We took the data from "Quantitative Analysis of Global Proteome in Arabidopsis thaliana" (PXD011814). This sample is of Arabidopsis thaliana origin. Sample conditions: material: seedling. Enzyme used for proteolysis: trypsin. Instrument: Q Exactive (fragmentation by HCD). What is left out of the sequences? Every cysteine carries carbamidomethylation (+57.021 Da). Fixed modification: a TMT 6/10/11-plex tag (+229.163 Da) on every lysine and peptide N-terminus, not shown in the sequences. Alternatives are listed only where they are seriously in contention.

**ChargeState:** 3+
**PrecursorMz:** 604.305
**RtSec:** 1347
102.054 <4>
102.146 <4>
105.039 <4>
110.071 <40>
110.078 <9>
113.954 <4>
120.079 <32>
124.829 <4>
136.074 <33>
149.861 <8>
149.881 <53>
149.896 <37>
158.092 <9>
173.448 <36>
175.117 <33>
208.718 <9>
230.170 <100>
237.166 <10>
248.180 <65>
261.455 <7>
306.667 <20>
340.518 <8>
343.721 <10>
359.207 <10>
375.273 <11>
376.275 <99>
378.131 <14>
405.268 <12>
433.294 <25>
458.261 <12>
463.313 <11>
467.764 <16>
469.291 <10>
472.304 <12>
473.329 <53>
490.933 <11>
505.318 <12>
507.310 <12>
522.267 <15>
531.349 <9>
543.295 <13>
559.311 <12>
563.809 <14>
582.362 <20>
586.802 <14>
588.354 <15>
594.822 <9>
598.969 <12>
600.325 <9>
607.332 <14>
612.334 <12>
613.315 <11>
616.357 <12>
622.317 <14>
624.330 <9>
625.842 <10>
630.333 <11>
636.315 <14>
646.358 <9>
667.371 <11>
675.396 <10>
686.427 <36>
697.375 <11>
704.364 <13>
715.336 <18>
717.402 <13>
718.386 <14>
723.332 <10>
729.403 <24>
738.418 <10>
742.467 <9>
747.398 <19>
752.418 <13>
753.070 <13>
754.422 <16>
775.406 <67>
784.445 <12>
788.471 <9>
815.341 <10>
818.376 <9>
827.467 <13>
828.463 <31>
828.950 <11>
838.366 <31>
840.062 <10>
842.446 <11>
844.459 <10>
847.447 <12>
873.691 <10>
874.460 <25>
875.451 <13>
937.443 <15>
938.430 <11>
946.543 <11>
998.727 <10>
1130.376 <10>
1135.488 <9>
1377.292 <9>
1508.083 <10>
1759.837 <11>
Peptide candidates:
* ELSSEVVDSNPYSR [high]
Modified residues: only the fixed ones | Bond coverage: 10 of 13 | Neutral mass: 1809.893 Da
Peak labels: y1+ at 175.117, y4+ at 522.267, y5+ at 636.315, y6+ at 723.332, y7+ at 838.366, y8+ at 937.443, b1+ at 359.207, b2+ at 472.304, b4+ at 646.358, b5+ at 775.406, b6+ at 874.460, y1-NH3+ at 158.092, immonium E at 102.054, immonium Y at 136.074, tag ion at 230.170